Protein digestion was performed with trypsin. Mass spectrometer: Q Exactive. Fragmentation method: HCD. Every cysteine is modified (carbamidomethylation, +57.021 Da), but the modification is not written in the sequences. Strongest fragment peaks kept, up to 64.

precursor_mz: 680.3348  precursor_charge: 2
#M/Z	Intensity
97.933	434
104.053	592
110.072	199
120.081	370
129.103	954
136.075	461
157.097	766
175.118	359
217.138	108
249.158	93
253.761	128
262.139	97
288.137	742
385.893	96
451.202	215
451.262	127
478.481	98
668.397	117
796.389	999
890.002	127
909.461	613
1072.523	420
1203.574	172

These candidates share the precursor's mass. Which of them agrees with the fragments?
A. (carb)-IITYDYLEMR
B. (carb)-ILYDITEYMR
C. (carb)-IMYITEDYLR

C - (carb)-IMYITEDYLR. b and y ions matched to peaks: 3 for A, 3 for B and 9 for C.

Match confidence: 85%
Peak labels: 104.053 = immonium M, 129.103 = a1, 136.075 = immonium Y, 157.097 = b1, 175.118 = y1, 288.137 = b2, 451.202 = b3, 451.262 = y3, 796.389 = y6, 909.461 = y7, 1072.523 = y8, 1203.574 = y9